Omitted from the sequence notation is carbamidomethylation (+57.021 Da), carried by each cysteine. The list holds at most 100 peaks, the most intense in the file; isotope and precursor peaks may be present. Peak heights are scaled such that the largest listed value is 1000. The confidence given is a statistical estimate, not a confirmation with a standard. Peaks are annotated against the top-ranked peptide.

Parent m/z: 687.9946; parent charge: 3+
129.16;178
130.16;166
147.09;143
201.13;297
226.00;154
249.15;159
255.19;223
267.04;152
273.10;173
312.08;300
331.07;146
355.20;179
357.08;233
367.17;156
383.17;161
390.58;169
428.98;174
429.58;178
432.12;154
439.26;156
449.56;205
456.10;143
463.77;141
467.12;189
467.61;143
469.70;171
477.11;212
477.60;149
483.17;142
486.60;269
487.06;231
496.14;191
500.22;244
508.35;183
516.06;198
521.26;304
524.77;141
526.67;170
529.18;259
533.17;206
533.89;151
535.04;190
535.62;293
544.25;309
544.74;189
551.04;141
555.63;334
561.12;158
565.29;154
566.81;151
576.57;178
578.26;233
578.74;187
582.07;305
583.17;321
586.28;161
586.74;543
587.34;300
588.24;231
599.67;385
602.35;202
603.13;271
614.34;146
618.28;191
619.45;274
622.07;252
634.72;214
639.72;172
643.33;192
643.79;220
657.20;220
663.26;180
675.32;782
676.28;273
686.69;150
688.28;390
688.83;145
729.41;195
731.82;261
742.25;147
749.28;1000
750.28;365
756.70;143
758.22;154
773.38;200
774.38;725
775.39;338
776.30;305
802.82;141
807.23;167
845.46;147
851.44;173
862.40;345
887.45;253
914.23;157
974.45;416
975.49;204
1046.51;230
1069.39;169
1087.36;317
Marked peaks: 147.09 = y1 +K, 477.11 = y4 +SQD, 749.28 = y8, 862.40 = y9 +L, 974.45 = y19(2+), 500.22 = b4, 614.34 = b6 +GG, 742.25 = b7 +K, 1087.36 = b10 +DDD, 544.25 = b10(2+), 657.20 = b12(2+) +LL, 729.41 = b14(2+) +SG, 367.17 = b3-H2O, 750.28 = y8+i
Top hit: DRLN(+0.98)GGKDDDLLSGGASQDK
Match confidence: good, 90%
Molecular formula: C82H136N26O36 | Monoisotopic mass: 2060.9611 Da | Share of listed intensity explained: 18% | Measured neutral mass: 2060.962 Da | Residues the ladder does not order: R2-N4, S13-G14, G15-A16, S17-D19

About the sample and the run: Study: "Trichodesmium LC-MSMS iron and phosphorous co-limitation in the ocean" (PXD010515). Sample from Trichodesmium erythraeum IMS101. The sample: strain: IMS101. Peptides were generated by digestion with trypsin. Instrument used: Orbitrap Fusion. Fragments were measured at unit resolution, so match them within 0.5 m/z.